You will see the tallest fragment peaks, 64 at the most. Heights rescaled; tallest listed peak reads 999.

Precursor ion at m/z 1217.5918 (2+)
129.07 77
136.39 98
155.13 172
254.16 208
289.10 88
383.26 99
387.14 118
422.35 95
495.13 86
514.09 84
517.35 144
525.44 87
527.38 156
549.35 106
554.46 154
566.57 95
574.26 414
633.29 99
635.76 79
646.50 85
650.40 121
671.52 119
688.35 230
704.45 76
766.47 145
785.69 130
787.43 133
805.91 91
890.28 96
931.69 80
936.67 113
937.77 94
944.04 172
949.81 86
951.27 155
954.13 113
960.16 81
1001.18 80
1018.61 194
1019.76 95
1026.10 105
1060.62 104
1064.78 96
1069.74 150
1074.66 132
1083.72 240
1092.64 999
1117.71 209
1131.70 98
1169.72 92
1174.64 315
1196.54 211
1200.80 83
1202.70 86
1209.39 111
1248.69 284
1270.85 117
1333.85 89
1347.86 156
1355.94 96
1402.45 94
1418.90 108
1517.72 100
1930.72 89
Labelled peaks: 517.35 -> y5+, 574.26 -> y6+ +G, 688.35 -> y7+ +N, 787.43 -> y8+ +V, 1060.62 -> y10+ +C(cam)I, 1117.71 -> y11+ +G, 1248.69 -> y12+ +M, 1347.86 -> y13+ +V, 1418.90 -> y14+ +A, 1092.64 -> y22++, 633.29 -> b6+, 129.07 -> y1-H2O+, 671.52 -> y7-NH3+, 387.14 -> b4-H2O+, 1069.74 -> b11-H2O+, 1169.72 -> b12-NH3+, 1517.72 -> y15+ or b15-NH3+, 136.39 -> immonium Y
Leading candidate: SYPGVEGLNVAVMGC(cam)IVNGPGESK (confidence 99%)
Modified residues: carbamidomethylation on C15 | Intensity explained: 40% | Backbone bonds with an ion: 11 of 23 | Measured neutral mass: 2433.169 Da

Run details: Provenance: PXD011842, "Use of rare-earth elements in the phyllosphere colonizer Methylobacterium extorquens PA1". The sample analysed here came from Methylorubrum extorquens PA1. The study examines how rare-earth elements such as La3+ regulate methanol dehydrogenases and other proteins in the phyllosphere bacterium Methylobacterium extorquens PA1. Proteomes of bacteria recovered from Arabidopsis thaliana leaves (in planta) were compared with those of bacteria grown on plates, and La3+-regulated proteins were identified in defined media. The sample: strain: PA1; material: bacterial cells. Protease for the digest: trypsin. Mass spectrometer: Orbitrap Fusion. Fragmentation method: HCD. MS2 resolution: low (0.5 m/z tolerance).